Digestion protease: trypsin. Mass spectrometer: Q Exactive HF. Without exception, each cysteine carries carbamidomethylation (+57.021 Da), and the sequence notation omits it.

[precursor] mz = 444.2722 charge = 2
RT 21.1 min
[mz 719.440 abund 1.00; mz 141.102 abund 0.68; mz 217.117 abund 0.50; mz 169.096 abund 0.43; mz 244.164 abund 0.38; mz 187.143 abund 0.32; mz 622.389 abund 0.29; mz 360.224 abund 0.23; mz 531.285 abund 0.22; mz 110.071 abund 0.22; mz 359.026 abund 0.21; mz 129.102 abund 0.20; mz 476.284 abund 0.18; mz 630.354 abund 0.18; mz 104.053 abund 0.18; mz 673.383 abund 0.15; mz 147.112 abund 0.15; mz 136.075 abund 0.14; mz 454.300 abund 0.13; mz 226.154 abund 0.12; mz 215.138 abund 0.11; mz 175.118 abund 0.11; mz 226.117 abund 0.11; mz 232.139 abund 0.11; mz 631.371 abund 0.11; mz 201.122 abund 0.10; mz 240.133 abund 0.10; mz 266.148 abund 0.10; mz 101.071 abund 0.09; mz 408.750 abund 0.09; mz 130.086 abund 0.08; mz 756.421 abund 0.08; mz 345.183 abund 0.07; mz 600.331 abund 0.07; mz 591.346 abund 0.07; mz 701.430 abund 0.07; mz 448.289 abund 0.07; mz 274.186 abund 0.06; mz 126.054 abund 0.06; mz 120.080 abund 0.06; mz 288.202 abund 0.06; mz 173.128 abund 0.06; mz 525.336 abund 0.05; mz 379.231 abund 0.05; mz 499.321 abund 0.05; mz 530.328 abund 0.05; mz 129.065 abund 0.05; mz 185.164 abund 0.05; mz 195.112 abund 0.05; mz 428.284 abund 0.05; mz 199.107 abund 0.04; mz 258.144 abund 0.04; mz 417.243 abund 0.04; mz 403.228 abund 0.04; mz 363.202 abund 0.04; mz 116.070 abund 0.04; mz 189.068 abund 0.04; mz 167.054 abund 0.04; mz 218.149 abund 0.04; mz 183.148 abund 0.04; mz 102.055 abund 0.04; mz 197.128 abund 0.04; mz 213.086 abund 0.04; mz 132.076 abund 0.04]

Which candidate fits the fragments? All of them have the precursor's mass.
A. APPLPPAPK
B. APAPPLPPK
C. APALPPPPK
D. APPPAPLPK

(D)
b and y ion matches: 10 for A, 8 for B, 7 for C and 12 for D.

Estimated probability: 99%
Fragment assignments: 719.440: y7 | 141.102: a2 | 169.096: b2 | 244.164: y2 | 622.389: y6 | 360.224: y7 2+ | 531.285: b6 | 129.102: y1-H2O | 476.284: PPAPL internal | 147.112: y1 | 454.300: y4 | 226.154: y2-H2O | 266.148: b3 | 408.750: y8 2+ | 130.086: y1-NH3 | 525.336: y5 | 379.231: PAPL internal | 195.112: PP internal | 363.202: b4